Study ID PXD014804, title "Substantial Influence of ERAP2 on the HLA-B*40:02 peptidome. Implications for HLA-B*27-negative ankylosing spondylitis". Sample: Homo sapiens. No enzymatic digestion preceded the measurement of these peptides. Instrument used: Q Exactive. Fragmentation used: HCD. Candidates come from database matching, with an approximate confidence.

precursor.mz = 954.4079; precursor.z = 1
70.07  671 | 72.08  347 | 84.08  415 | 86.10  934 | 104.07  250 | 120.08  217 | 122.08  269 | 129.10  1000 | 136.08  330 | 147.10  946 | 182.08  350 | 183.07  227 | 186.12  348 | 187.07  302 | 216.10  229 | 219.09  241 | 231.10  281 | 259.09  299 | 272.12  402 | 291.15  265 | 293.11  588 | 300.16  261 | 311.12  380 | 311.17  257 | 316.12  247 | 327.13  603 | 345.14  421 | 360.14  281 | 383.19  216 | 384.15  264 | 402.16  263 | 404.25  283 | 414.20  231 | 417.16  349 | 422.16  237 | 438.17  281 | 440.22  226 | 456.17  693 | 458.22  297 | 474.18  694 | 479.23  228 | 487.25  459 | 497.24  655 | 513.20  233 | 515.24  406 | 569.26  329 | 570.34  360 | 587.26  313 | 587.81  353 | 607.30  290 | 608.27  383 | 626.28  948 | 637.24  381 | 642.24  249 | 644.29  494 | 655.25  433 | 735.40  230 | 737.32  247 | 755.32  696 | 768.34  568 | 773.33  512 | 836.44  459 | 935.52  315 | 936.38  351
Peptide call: GEIGGTEEY - 80%; DAITNEEY - 15%
Neutral mass: 953.401 Da
Explained peaks for the first candidate: 182.08 y1+; 311.12 y2+; 655.25 y6+; 768.34 y7+; 187.07 b2+; 300.16 b3+; 414.20 b5+; 515.24 b6+; 644.29 b7+; 773.33 b8+; 293.11 y2-H2O+; 422.16 y3-H2O+; 637.24 y6-H2O+; 497.24 b6-H2O+; 626.28 b7-H2O+; 755.32 b8-H2O+; 487.25 a6+; 936.38 prec-H2O+; 216.10 GGT internal; 345.14 GGTE internal; 360.14 TEE internal; 417.16 GTEE internal; 86.10 immonium L/I; 136.08 immonium Y